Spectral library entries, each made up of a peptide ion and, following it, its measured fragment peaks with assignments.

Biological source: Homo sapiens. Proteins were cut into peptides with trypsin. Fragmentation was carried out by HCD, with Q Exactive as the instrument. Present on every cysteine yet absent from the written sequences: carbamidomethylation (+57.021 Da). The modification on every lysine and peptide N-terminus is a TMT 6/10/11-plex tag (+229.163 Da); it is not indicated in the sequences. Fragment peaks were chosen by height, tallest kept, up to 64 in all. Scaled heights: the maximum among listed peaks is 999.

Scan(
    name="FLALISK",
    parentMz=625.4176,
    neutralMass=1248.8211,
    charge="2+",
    peakList={120.081: (187, "Imm-F"), 136.076: 99, 159.091: 35, 169.097: 30, 173.149: 44, 175.119: 80, 175.156: 36, 176.159: 39, 186.153: 37, 188.160: 71, 229.167: 37, 230.170: (999, "cleaved tag"), 248.181: 156, 298.212: (34, "int LAL"), 315.260: 34, 326.183: 60, 343.209: 66, 343.254: 97, 349.243: (207, "a1"), 376.236: 29, 376.275: (296, "y1"), 377.238: (459, "b1"), 433.298: 31, 442.323: 52, 456.338: 79, 462.330: (67, "a2"), 463.307: (370, "y2"), 473.328: 31, 489.360: 28, 490.323: (338, "b2"), 499.300: 43, 515.303: 31, 529.317: 34, 529.356: 49, 533.366: (49, "a3"), 547.342: 37, 556.367: 73, 561.360: (529, "b3"), 569.422: 144, 576.392: (252, "y3"), 578.890: 45, 586.331: 68, 646.445: (52, "a4"), 657.368: 48, 674.443: (410, "b4"), 676.386: 45, 685.407: 156, 689.476: (172, "y4"), 697.363: 30, 714.388: 58, 732.486: 97, 760.513: (240, "y5"), 784.474: 50, 787.527: (195, "b5"), 803.524: 77, 867.512: 48, 873.597: (178, "y6"), 874.563: (45, "b6"), 1014.571: 43, 1020.664: 72, 1091.703: 117, 1092.701: 148, 1093.702: 184, 1095.710: 178}
)
ID confidence: high, 99%

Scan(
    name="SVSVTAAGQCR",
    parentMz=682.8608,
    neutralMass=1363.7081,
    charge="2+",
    peakList={133.043: (60, "Imm-C(cam)"), 158.092: (171, "y1-NH3"), 173.150: 63, 175.119: (440, "y1"), 175.126: 46, 186.152: 49, 188.160: 151, 230.170: (999, "cleaved tag"), 248.181: 70, 289.207: (311, "a1"), 317.202: (753, "b1"), 318.124: (405, "y2-NH3"), 329.238: 57, 343.207: 205, 346.118: (43, "int GQC"), 376.275: 69, 378.726: 185, 388.275: (299, "a2"), 416.271: (259, "b2"), 457.299: 85, 485.293: (62, "b3-H2O"), 486.177: 175, 503.202: (87, "y4-NH3"), 503.303: (486, "b3"), 522.177: 49, 557.213: 63, 574.239: (79, "y5-NH3"), 574.378: (86, "a4"), 584.361: (81, "b4-H2O"), 602.370: (323, "b4"), 615.404: 55, 637.357: 167, 642.372: 53, 642.882: 51, 645.277: (49, "y6-NH3"), 655.398: 155, 660.847: 76, 662.303: (187, "y6"), 673.855: (163, "precursor-H2O++"), 679.129: 48, 685.409: (87, "b5-H2O"), 703.419: (404, "b5"), 719.326: 50, 746.464: (56, "a6"), 756.443: (70, "b6-H2O"), 763.352: (294, "y7"), 770.350: 44, 774.455: (411, "b6"), 845.491: (329, "b7"), 862.420: (211, "y8"), 892.480: 45, 902.515: (174, "b8"), 919.542: 89, 949.452: (621, "y9"), 1048.523: (263, "y10"), 1135.552: 243, 1189.568: 77, 1192.577: 176, 1205.691: 57, 1206.588: 579, 1206.702: 88, 1207.587: 791, 1209.600: 431, 1210.597: 984}
)
ID confidence: high, 99%

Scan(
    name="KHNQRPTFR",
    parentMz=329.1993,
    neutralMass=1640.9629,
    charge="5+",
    peakList={120.081: (182, "Imm-F"), 158.092: (101, "y1-NH3"), 171.113: 25, 173.149: 52, 174.992: 189, 175.119: (330, "y1"), 176.989: 78, 186.153: 61, 190.097: 27, 198.088: 21, 230.170: (675, "cleaved tag"), 232.501: 60, 232.836: 871, 234.169: 22, 240.095: 74, 242.167: (27, "b2+++"), 247.197: 78, 248.181: 65, 260.648: (64, "y4++"), 268.140: 73, 271.192: 100, 279.719: 63, 280.182: (29, "b3+++"), 280.220: 999, 285.857: 50, 294.218: (577, "b1++"), 300.702: 32, 305.161: (54, "y2-NH3"), 312.166: 22, 317.192: 26, 322.187: (237, "y2"), 325.795: (86, "precursor-NH3^5"), 325.995: (88, "precursor-NH3^5 M+1"), 338.698: (60, "y5++"), 348.131: 29, 348.750: 298, 349.543: 23, 352.520: (44, "y8+++"), 357.875: 53, 362.747: (89, "b2++"), 371.260: 98, 376.275: 28, 385.209: 32, 393.723: (50, "y6-H2O++"), 394.214: (62, "y6-NH3++"), 400.276: 31, 402.727: (109, "y6++"), 404.318: 55, 407.719: 54, 419.769: (24, "b3++"), 421.716: 31, 423.233: (128, "y3"), 430.229: 54, 432.312: 59, 442.723: 57, 451.235: (166, "y7-NH3++"), 459.748: (322, "y7++"), 465.232: 67, 499.298: 87, 502.277: (24, "y4-H2O"), 520.289: (385, "y4"), 541.375: 30, 659.362: (54, "y5-NH3"), 797.409: 22}
)
ID confidence: high, 99%

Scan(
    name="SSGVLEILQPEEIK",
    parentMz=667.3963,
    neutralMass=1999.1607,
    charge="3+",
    peakList={120.081: 26, 136.076: 14, 175.119: 13, 188.160: 12, 199.108: (61, "int PE-CO"), 199.181: (16, "int IL-CO"), 209.104: 13, 212.104: 11, 215.140: (16, "int LE-CO"), 227.103: (88, "int PE"), 227.176: (12, "int IL"), 230.171: (246, "cleaved tag"), 241.082: (17, "int EE-H2O"), 242.150: (36, "int LQ"), 243.134: (41, "int LE"), 248.181: 133, 259.093: (33, "int EE"), 317.203: (30, "b1"), 329.239: 12, 337.208: 34, 338.135: (12, "int PEE-H2O"), 356.145: (84, "int PEE"), 359.029: 72, 376.276: (377, "y1"), 387.731: 13, 401.730: 29, 404.234: (13, "b2"), 413.748: (13, "y5-H2O++"), 422.754: (43, "y5++"), 441.234: 11, 461.257: (81, "b3"), 477.777: (39, "y6-H2O++"), 489.361: (211, "y2"), 513.335: 18, 515.303: 89, 532.330: (94, "a4"), 558.346: 12, 560.325: (416, "b4"), 584.373: 14, 586.340: 45, 600.394: (17, "y3-H2O"), 618.404: (177, "y3"), 645.417: (12, "a5"), 657.415: 14, 672.370: 16, 673.409: (340, "b5"), 703.385: 16, 729.436: (44, "y4-H2O"), 747.446: (144, "y4"), 774.459: (70, "a6"), 801.451: 46, 802.453: (999, "b6"), 826.492: (15, "y5-H2O"), 843.492: 13, 844.499: (533, "y5"), 887.541: (50, "a7"), 898.534: 15, 915.536: (261, "b7"), 954.538: 13, 955.531: (80, "y6-NH3"), 1028.621: (75, "b8"), 1085.653: 12, 1177.719: 12, 1300.122: 11}
)
ID confidence: high, 99%